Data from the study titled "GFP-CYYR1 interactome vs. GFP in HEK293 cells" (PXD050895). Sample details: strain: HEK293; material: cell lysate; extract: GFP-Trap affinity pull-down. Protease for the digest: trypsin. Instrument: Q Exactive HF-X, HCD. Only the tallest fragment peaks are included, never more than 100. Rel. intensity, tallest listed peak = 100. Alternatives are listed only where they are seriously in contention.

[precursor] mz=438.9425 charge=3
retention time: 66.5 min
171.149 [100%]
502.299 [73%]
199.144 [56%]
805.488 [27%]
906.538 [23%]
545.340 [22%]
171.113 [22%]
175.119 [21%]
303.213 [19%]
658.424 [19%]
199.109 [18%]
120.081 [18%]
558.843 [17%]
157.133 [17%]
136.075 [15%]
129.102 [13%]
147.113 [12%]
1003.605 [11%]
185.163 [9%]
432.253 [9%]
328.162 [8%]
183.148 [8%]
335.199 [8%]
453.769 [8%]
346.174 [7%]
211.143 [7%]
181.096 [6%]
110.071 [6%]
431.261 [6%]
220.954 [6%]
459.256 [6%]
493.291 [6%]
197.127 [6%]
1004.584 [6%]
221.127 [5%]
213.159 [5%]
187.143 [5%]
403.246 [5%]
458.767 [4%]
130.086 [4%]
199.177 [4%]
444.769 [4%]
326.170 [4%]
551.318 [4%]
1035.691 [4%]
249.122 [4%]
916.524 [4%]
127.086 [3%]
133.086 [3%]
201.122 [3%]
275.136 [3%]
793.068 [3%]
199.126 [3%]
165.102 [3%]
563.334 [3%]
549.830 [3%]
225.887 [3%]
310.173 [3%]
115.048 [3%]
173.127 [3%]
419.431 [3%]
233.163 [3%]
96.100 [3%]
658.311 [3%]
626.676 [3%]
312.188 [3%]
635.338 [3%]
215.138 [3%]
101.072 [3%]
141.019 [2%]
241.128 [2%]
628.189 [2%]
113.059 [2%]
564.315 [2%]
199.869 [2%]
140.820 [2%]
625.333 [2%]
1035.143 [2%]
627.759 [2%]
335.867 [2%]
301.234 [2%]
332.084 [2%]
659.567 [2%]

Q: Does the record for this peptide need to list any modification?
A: No, there is none to report.

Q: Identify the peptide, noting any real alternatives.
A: VVLPTFILEKR (prob. 0.99)

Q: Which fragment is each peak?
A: 120.081 = immonium F, 171.113 = internal-PT-CO, 171.149 = a2, 175.119 = y1, 181.096 = internal-PT-H2O, 183.148 = internal-LP-CO, 185.163 = internal-VL-CO, 199.109 = internal-PT, 199.144 = b2, 211.143 = internal-LP, 213.159 = internal-VL, 221.127 = internal-TF-CO, 249.122 = internal-TF, 303.213 = y2, 312.188 = internal-LPT, 328.162 = internal-PTF-H2O, 335.199 = y8+++, 346.174 = internal-PTF, 403.246 = y6++, 432.253 = y3, 444.769 = y7-H2O++, 453.769 = y7++, 459.256 = internal-LPTF, 493.291 = y8-H2O++, 502.299 = y8++, 545.340 = y4, 549.830 = y9-H2O++, 558.843 = y9++, 658.424 = y5, 805.488 = y6, 906.538 = y7